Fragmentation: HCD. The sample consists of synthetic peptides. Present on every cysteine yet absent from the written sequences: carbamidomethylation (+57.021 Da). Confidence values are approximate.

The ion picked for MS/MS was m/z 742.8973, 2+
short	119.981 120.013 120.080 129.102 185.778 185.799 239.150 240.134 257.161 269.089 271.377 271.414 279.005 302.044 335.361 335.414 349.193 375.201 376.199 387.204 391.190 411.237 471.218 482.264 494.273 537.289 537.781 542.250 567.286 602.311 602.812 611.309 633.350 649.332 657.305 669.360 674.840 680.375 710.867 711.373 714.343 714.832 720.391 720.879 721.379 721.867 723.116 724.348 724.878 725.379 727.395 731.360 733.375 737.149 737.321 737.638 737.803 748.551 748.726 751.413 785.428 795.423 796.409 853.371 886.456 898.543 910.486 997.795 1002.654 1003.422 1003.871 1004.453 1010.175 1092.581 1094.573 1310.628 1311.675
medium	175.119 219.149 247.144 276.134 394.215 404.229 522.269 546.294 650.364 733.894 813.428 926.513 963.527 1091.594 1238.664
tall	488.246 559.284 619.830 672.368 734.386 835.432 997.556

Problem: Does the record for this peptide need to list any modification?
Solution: The answer is no.

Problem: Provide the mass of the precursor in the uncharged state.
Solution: 1483.780 Da, which is the difference m/z − 1.00728 multiplied by 2.

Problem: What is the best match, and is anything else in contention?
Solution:
* FVFQKYLAPSER - very high, 99%

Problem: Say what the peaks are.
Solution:
175.119 y1
391.190 y3
488.246 y4
559.284 y5
672.368 y6
835.432 y7
963.527 y8
482.264 y8++
1091.594 y9
546.294 y9++
1238.664 y10
619.830 y10++
669.360 y11++
247.144 b2
394.215 b3
522.269 b4
650.364 b5
813.428 b6
926.513 b7
997.556 b8
471.218 y4-NH3
542.250 y5-NH3
537.289 y9-H2O++
537.781 y9-NH3++
611.309 y10-NH3++
376.199 b3-H2O
633.350 b5-NH3
795.423 b6-H2O
796.409 b6-NH3
219.149 a2
494.273 a4
733.894 prec-H2O++
734.386 prec-NH3++
257.161 internal-QK
276.134 internal-FQ
375.201 internal-VFQ
404.229 internal-FQK
120.080 immonium F

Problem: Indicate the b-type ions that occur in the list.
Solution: b2, b3, b4, b5, b6, b7 and b8.

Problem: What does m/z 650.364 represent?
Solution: The annotation at m/z 650.364 is b5, which stands for the first 5 residues (FVFQK), charge 1+.

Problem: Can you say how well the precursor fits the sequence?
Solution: Calculation gives m/z 742.8985, hence an error of -1.5 ppm.

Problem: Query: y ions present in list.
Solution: y1, y3, y4, y5, y6, y7, y8, y9, y10 and y11.